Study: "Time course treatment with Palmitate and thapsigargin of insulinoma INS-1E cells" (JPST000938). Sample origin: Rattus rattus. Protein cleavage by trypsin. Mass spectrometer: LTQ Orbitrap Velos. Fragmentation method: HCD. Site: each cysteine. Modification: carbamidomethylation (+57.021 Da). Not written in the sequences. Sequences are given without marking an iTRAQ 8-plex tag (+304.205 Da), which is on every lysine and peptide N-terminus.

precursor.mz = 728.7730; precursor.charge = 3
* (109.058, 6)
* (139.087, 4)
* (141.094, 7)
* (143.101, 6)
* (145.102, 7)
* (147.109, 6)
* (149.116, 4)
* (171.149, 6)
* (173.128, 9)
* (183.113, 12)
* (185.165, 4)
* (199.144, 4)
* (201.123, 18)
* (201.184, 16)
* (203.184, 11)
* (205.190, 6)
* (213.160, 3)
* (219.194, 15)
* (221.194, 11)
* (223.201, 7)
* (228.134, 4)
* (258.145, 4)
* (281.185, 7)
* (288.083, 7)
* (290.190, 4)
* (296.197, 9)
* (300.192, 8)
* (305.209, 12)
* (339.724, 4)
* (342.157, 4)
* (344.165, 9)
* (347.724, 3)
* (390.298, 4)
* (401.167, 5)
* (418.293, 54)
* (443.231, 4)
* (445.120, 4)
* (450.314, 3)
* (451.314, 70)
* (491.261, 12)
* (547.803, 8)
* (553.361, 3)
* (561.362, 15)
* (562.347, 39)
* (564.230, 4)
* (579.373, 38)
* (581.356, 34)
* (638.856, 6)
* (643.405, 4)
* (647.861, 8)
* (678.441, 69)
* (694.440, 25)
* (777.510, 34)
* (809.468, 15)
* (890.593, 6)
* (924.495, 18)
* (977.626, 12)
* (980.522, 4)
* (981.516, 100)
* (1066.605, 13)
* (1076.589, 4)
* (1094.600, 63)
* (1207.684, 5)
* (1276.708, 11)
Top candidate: IYIDDGLISLVVQK, probability 99%
Error: -2.5 ppm
Bond coverage: 13 of 13
From protein: Pyruvate kinase PKLR (Pklr, P12928)
Ions assigned: 451.314 (y1) | 579.373 (y2) | 290.190 (y2 2+) | 678.441 (y3) | 339.724 (y3 2+) | 777.510 (y4) | 890.593 (y5) | 977.626 (y6) | 418.293 (b1) | 581.356 (b2) | 694.440 (b3) | 809.468 (b4) | 924.495 (b5) | 981.516 (b6) | 1094.600 (b7) | 1207.684 (b8) | 561.362 (y2-H2O) | 562.347 (y2-NH3) | 1076.589 (b7-H2O) | 1276.708 (b9-H2O) | 390.298 (a1) | 553.361 (a2) | 1066.605 (a7) | 171.149 (internal VV-CO) | 173.128 (internal IS-CO) | 183.113 (internal IS-H2O) | 185.165 (internal LV-CO) | 199.144 (internal VV) | 201.123 (internal IS) | 213.160 (internal LV) | 228.134 (internal VQ) | 288.083 (internal DDG) | 300.192 (internal SLV) | 401.167 (internal IDDG) | 305.209 (intact tag)